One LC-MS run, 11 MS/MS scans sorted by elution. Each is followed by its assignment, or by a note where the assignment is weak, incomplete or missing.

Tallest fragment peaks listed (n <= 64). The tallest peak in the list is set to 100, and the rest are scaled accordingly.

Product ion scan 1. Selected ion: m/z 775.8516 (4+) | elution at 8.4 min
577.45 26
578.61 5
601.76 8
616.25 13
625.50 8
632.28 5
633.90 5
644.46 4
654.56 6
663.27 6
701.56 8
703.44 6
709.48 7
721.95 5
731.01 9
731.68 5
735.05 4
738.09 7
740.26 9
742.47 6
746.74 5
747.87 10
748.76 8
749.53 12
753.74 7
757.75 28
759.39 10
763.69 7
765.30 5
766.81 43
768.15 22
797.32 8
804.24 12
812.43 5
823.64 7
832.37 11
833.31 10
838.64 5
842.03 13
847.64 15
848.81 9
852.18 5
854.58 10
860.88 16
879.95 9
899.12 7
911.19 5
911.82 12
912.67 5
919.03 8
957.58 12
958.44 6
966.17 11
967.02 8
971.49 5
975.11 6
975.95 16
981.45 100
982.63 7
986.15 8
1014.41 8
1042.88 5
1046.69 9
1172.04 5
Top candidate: [TMT6plex]-GGSGGSYGRGSRGGSGGSYGGGGSGGGYGGGSGSR at M+1
Conf.: 0.99
Formula: C119[13C]4H188N45[15N]O49
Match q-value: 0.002
Source protein: Keratin, type I cytoskeletal 9 (KRT9, P35527)
Protein positions: 479-513
Taxon: Homo sapiens
Order taken from the database: G1-R9, G10-G25, G27-Y28, G29-R35
Assignments: 981.45 is y12-NH3, 577.45 is y7, 842.03 is b28³⁺, 854.58 is y10, 1046.69 is y26²⁺, 797.32 is y9, 982.63 is y12-NH3 iso1, 578.61 is y7 iso1

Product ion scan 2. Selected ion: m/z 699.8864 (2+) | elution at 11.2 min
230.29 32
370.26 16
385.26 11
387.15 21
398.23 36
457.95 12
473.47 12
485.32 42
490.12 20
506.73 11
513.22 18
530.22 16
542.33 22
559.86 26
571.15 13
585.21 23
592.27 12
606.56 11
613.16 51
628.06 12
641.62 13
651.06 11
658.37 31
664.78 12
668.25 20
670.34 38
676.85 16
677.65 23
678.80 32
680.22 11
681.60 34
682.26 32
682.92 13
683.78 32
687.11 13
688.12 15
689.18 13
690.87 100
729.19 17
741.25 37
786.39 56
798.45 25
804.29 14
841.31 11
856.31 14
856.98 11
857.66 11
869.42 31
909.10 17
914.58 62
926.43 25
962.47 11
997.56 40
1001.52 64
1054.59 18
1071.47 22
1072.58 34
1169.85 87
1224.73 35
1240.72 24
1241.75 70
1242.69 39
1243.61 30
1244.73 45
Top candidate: [TMT6plex]-PASGAGAGAGAGK[Acetyl]R
Conf.: 0.99
Formula: C55[13C]4H100N19[15N]O19
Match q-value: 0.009
Source protein: U3 small nucleolar RNA-interacting protein 2 (RRP9, O43818)
Protein positions: 13-26
Taxon: Homo sapiens
Order taken from the database: none
Assignments: 690.87 is precursor-H2O²⁺, 1001.52 is y12, 914.58 is y11, 786.39 is y9, 485.32 is b3, 997.56 is b11, 670.34 is b6, 398.23 is b2, 1224.73 is b13, 1072.58 is y13, 658.37 is y7, 869.42 is b9, 926.43 is b10, 798.45 is b8, 542.33 is b4, 1054.59 is b12, 513.22 is y5-NH3, 530.22 is y5, 370.26 is a2, 457.95 is y11²⁺, 385.26 is y3-NH3

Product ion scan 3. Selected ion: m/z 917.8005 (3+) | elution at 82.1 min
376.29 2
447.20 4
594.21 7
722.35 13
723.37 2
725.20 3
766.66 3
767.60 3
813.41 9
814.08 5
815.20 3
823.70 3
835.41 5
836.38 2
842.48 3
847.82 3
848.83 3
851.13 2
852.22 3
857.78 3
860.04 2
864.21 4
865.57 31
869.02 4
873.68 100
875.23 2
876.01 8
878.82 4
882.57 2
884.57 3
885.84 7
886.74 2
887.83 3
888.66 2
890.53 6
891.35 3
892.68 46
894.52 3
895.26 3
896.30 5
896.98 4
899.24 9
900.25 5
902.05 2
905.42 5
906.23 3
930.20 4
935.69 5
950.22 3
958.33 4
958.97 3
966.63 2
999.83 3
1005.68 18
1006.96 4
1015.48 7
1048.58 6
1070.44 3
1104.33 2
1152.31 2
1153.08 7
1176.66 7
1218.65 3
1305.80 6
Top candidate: [TMT6plex]-NFSDNQLQEGK[Acetyl]NVIGLQM[Oxidation]GTNR at M+1
Conf.: 0.99
Formula: C112[13C]4H189N34[15N]O40S
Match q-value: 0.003
Source protein: Transgelin-2 (TAGLN2, P37802)
Protein positions: 161-182
Taxon: Homo sapiens
Order taken from the database: N1-L7, G10-K11, N12-V13, G19-R22
Assignments: 873.68 is b13²⁺, 892.68 is y8, 1005.68 is y9, 722.35 is y6, 1176.66 is b8, 594.21 is y5, 1048.58 is b7, 1305.80 is b9, 835.41 is y7, 447.20 is y4, 930.20 is b14²⁺, 1218.65 is y11, 852.22 is y15²⁺, 836.38 is y7 iso1

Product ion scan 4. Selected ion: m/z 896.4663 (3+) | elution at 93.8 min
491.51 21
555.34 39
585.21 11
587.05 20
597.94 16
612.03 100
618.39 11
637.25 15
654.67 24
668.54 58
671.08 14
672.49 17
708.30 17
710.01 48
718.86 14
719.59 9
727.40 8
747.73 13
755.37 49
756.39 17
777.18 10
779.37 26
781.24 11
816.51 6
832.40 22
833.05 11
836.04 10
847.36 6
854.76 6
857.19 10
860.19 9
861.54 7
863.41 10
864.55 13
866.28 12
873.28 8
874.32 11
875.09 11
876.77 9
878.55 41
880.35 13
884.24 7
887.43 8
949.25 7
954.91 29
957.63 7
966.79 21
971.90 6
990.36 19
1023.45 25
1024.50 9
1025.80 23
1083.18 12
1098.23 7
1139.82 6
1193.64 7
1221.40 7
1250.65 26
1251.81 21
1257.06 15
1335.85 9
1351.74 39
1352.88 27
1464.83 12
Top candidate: [TMT6plex]-QLFHPEQLITGK[Acetyl]EDAANNYAR at M+1
Conf.: 0.99
Formula: C116[13C]4H185N32[15N]O37
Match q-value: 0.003
Order taken from the database: L2-F3, P5-E6, Q7-L8, E13-D14
Assignments: 612.03 is b8²⁺, 668.54 is b9²⁺, 755.37 is b4, 710.01 is b10-H2O²⁺, 1351.74 is y12, 555.34 is b7²⁺ or b12³⁺, 954.91 is b14²⁺, 1352.88 is y12 iso1, 779.37 is y7, 1250.65 is y11, 1023.45 is y9, 1025.80 is b16²⁺, 491.51 is b6²⁺, 966.79 is y17²⁺, 1251.81 is y11 iso1, 990.36 is b15²⁺, 756.39 is b4 iso1, 708.30 is y6, 1257.06 is b20²⁺, 637.25 is y5, 718.86 is b10²⁺, 747.73 is b11²⁺, 1464.83 is y13, 618.39 is b3, 777.18 is y20³⁺, 1024.50 is y9 iso1, 1335.85 is b9, 727.40 is a4, 1221.40 is b19²⁺, 957.63 is y17-H2O²⁺, 1193.64 is y10, 1139.82 is b18²⁺

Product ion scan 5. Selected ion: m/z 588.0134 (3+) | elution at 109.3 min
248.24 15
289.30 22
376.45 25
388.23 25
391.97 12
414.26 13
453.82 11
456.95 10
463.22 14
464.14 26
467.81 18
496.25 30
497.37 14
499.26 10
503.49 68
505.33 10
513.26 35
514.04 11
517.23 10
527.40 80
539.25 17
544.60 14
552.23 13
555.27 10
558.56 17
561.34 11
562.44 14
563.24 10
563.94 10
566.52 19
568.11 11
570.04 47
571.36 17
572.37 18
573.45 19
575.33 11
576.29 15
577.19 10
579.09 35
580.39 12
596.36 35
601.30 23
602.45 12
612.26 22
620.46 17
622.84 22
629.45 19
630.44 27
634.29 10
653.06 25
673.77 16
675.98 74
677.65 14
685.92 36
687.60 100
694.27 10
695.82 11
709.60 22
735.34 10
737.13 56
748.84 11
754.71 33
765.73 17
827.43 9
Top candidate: [TMT6plex]-NLLSVAYK[Acetyl]NVVGGR at M+1
Conf.: 0.98
Formula: C76[13C]4H134N21[15N]O22
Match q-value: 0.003
Source protein: 14-3-3 protein theta (YWHAQ, P27348)
Protein positions: 42-55
Taxon: Homo sapiens
Order taken from the database: S4-V5, Y7-K8, N9-V10, G13-R14
Assignments: 687.60 is b10²⁺, 503.49 is y9²⁺, 737.13 is b11²⁺, 596.36 is y11²⁺, 388.23 is y4, 653.06 is y12²⁺, 601.30 is y6, 289.30 is y3, 709.60 is y13²⁺, 467.81 is y8²⁺, 765.73 is b12²⁺, 827.43 is b6

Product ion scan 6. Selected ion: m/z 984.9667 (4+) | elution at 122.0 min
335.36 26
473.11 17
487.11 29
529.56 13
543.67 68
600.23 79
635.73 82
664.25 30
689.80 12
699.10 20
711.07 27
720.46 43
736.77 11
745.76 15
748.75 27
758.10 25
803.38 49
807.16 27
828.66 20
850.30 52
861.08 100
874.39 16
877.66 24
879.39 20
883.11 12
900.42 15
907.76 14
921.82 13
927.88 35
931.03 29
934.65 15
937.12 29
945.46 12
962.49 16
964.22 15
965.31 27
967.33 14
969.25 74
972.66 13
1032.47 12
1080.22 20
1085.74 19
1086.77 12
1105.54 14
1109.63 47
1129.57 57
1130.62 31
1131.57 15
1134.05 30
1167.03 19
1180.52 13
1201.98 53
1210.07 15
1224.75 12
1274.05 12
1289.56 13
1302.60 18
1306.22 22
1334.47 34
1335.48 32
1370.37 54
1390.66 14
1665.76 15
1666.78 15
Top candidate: none found

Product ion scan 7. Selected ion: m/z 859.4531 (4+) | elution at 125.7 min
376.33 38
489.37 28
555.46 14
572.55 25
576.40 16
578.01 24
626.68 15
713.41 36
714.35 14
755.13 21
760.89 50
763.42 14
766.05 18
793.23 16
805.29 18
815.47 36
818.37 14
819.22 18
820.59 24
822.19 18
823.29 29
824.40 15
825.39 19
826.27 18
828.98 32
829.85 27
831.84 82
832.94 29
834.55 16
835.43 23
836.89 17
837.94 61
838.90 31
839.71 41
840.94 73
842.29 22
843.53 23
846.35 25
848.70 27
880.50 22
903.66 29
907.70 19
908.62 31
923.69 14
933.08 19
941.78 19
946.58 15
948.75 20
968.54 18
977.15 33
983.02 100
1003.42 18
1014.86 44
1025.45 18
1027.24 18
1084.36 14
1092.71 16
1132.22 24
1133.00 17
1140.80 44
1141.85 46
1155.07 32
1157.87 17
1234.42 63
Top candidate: [TMT6plex]-VIISAPSADAPMFVMGVNHEK[Acetyl]YDNSLK[TMT6plex] at M+1
Conf.: 0.90
Formula: C148[13C]8H247N35[15N]2O45S2
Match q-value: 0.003
Source protein: Glyceraldehyde-3-phosphate dehydrogenase (GAPDH, P04406)
Protein positions: 119-145
Taxon: Homo sapiens
Order taken from the database: V1-I3, S4-A5, P6-A10, P11-V14, G16-H19, E20-Y22, D23-N24
Assignments: 837.94 is y12²⁺, 760.89 is y17³⁺, 1140.80 is y17²⁺, 376.33 is y1, 713.41 is b5, 903.66 is y13²⁺, 489.37 is y2, 880.50 is b15²⁺, 805.29 is y5, 968.54 is y6 or b8, 576.40 is y3, 714.35 is b5 iso1, 1084.36 is b19²⁺, 555.46 is b3

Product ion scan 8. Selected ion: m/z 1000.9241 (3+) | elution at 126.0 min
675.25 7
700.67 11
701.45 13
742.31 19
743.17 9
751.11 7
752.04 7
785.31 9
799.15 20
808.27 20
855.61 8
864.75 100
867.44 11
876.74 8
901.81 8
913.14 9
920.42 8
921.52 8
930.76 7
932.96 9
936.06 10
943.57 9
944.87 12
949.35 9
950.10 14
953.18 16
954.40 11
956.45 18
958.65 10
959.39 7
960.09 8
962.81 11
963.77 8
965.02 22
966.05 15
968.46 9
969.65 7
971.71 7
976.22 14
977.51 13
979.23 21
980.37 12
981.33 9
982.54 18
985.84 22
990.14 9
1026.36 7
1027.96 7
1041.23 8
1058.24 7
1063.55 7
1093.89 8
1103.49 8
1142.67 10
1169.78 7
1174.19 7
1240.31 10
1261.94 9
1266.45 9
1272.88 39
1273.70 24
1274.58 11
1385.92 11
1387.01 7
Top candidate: [TMT6plex]-VNVPVIGGHAGK[Acetyl]TIIPLISQC[Carbamidomethyl]TPK[TMT6plex] at M+1
Conf.: 0.30
Assignments: 864.75 is b15²⁺, 1272.88 is y9, 1273.70 is y9 iso1, 808.27 is b14²⁺, 1385.92 is y10, 913.14 is b16²⁺, 876.74 is y13-H2O²⁺, 855.61 is b15-H2O²⁺, 1026.36 is b18²⁺, 1387.01 is y10 iso1

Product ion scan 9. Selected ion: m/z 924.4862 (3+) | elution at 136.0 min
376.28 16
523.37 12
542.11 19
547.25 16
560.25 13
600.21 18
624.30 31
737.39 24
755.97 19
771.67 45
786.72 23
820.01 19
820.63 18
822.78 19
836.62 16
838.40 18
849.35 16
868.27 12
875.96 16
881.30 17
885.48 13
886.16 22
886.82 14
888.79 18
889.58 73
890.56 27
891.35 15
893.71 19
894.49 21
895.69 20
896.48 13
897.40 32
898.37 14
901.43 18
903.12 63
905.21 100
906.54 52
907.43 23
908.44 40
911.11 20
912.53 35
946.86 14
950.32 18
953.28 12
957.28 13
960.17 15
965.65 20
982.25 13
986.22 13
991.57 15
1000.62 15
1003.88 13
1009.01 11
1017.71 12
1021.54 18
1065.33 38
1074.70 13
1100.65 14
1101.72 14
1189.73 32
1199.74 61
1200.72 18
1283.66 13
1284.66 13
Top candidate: [TMT6plex]-DGTYAVTYVPLTAGMYTLTM[Oxidation]K[TMT6plex] at M+1
Conf.: 0.90
Formula: C120[13C]8H202N24[15N]2O37S2
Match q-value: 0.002
Source protein: Filamin-B (FLNB, O75369)
Protein positions: 1187-1207
Taxon: Homo sapiens
Order taken from the database: D1-Y8, P10-T12, T17-L18
Assignments: 1199.74 is b9, 1065.33 is b18-H2O²⁺, 1189.73 is y8, 624.30 is y3, 737.39 is y4 or b5, 786.72 is y12²⁺, 755.97 is b12²⁺, 820.01 is b14²⁺, 838.40 is y5, 1200.72 is b9 iso1, 376.28 is y1, 1100.65 is b8, 885.48 is b15²⁺, 523.37 is y2, 1017.71 is y16²⁺ or b17²⁺

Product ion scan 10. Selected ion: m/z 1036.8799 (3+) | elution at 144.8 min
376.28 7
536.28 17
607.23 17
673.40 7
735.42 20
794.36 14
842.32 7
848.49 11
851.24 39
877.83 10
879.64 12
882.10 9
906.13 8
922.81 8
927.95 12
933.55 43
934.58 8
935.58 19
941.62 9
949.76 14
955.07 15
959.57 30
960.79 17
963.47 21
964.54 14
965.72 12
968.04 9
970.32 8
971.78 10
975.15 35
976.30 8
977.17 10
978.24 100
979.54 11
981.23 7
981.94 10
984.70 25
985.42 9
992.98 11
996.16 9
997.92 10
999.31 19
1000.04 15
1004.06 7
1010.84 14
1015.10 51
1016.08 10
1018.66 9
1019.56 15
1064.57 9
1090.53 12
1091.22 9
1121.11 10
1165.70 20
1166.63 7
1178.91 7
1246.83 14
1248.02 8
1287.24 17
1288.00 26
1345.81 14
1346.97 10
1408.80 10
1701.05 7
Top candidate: [TMT6plex]-AC[Carbamidomethyl]N[Deamidated]C[Carbamidomethyl]LLLK[Acetyl]VNQIGSVTESIQAC[Carbamidomethyl]K[TMT6plex] at M+1
Conf.: 0.40
Other possibilities: [TMT6plex]-AC[Carbamidomethyl]NC[Carbamidomethyl]LLLK[Acetyl]VN[Deamidated]QIGSVTESIQAC[Carbamidomethyl]K[TMT6plex] at M+1 (confidence 0.30); [TMT6plex]-AC[Carbamidomethyl]NC[Carbamidomethyl]LLLK[Acetyl]VNQ[Deamidated]IGSVTESIQAC[Carbamidomethyl]K[TMT6plex] at M+1 (confidence 0.10)
Assignments (first sequence): 1165.70 is y8, 735.42 is y4, 935.58 is y6, 607.23 is y3, 536.28 is y2, 794.36 is b11²⁺, 848.49 is y5, 1408.80 is y11, 1064.57 is y7, 1166.63 is y8 iso1, 376.28 is y1

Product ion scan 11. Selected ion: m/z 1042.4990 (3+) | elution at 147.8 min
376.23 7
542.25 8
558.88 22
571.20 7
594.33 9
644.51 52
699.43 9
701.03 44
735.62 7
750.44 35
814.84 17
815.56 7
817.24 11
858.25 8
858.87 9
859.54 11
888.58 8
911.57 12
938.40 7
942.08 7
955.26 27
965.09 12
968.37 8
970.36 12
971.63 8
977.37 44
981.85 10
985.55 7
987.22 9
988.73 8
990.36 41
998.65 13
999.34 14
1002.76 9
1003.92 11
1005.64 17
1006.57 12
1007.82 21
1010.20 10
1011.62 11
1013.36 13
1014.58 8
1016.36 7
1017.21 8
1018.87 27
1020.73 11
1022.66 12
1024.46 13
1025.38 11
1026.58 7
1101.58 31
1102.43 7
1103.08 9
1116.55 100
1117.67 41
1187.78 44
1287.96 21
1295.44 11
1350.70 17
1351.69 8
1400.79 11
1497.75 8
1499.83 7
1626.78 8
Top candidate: [TMT6plex]-EVIQSDSLWLVEFYAP[Oxidation]WC[Carbamidomethyl]GHC[Carbamidomethyl]QR
Conf.: 0.45
Other possibilities: [TMT6plex]-EVIQSDSLWLVEFYAPW[Oxidation]C[Carbamidomethyl]GHC[Carbamidomethyl]QR (confidence 0.25)
Localization is not certain.
Assignments (first sequence): 1116.55 is y8, 644.51 is b9²⁺, 701.03 is b10²⁺, 1187.78 is y9, 1117.67 is y8 iso1, 750.44 is b11²⁺, 1101.58 is b8, 558.88 is y8²⁺, 1287.96 is b9, 1005.64 is b15²⁺, 1350.70 is y10, 1013.36 is y15²⁺, 970.36 is b14²⁺, 1400.79 is b10, 817.24 is y6, 699.43 is b4, 594.33 is y9²⁺, 1351.69 is y10 iso1, 971.63 is b7-NH3, 1497.75 is y11, 888.58 is b13²⁺, 988.73 is b7, 1626.78 is y12, 985.55 is y7-H2O, 1499.83 is b11, 1102.43 is b8 iso1

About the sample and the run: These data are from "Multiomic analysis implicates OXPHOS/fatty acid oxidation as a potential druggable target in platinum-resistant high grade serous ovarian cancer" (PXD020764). Species: Homo sapiens. Cell lysates digested, acetyl-lysine peptides enriched with an antibody, TMT-10plex labelled with a pooled bridge channel, analysed by LC-MS/MS on an Orbitrap Fusion. Sample conditions: material: cells; health: high grade serous ovarian cancer; extract: acetyl-lysine peptide enrichment (acetylome); multiplexed conditions: cell line pairs (platinum-sensitive and resistant), carboplatin 8 h, 24 h or vehicle, plus bridge channel. Digested with trypsin. The peptide ions were fragmented by CID; the mass spectrometer was Orbitrap Fusion. Fragment masses are of low resolution, good to about 0.5 m/z.